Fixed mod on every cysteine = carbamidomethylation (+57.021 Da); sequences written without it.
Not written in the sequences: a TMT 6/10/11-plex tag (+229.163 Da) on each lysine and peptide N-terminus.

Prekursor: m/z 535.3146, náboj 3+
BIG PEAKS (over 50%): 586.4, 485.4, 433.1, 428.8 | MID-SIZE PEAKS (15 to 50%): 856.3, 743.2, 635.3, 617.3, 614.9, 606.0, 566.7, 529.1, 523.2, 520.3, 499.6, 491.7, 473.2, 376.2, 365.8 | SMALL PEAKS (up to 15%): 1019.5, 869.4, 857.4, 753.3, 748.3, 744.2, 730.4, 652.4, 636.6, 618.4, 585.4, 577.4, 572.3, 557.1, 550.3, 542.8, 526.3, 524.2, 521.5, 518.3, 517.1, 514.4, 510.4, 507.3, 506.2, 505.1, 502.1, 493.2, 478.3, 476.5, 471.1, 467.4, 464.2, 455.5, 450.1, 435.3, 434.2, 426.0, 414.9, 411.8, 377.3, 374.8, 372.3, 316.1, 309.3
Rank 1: EVVDAIIDSGK [firm]
Mods: only the fixed ones | Molecular formula: C65[13C]8H124N14[15N]2O23 | Intensity explained: 63% | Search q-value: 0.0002 | Residues the ladder does not order: E1-V3, D4-A5
Fragment annotation: {"y5-H2O++": 365.8, "b5++": 372.3, "y5++": 374.8, "y1": 376.2, "y1 M+1": 377.3, "b6++": 428.8, "y2": 433.1, "y2 M+1": 434.2, "b7++": 485.4, "y3": 520.3, "b8++": 542.8, "b3": 557.1, "b9++": 586.4, "b10-H2O++": 606.0, "y4-H2O": 617.3, "y4-H2O M+1": 618.4, "y4": 635.3, "b5": 743.2, "b5 M+1": 744.2, "y5": 748.3, "b6": 856.3, "b6 M+1": 857.4}

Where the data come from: The sample originates from Sus scrofa domesticus. Recorded for this sample: material: lung tissue; tmt mix: control and hydrogen sulfide inhalation lung samples; fraction: fraction 4. Enzyme used for proteolysis: trypsin. Fragmentation by CID; spectra measured on Orbitrap Fusion Lumos. The fragment scans are low resolution (about ±0.5 m/z).